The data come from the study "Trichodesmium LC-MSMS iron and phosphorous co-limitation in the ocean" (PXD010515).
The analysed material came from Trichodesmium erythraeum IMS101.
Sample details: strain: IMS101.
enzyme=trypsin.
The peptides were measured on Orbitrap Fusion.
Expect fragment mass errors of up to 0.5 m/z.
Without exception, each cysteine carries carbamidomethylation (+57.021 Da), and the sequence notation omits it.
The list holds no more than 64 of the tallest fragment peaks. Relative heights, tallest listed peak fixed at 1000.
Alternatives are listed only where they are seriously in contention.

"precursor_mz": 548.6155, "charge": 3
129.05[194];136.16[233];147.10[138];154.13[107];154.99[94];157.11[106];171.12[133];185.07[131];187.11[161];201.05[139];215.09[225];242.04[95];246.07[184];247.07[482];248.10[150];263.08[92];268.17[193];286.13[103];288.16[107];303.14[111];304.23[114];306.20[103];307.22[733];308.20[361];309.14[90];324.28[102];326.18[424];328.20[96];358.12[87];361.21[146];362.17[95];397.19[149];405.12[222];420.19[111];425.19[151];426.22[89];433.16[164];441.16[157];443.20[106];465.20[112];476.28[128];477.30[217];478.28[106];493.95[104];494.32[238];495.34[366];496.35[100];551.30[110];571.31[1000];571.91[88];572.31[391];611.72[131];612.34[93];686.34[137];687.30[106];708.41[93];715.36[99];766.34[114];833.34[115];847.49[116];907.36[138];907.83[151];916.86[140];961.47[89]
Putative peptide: LTAFYSQFDPLDVK
Posterior probability: 99%
Mods: none
Elemental formula: C78H114N16O23
Theoretical neutral mass: 1642.8243 Da
Explained intensity: 30%
Cleavages seen: 11 of 13
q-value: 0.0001
Protein's organism: Trichodesmium erythraeum
Neutral mass: 1642.825 Da
Fragment ions: 147.10: y1, 246.07: y2, 361.21: y3, 571.31: y5, 686.34: y6, 833.34: y7, 961.47: y8, 715.36: y12++, 766.34: y13++, 215.09: b2, 286.13: b3, 433.16: b4, 129.05: y1-H2O, 268.17: b3-H2O, 187.11: a2, 136.16: immonium Y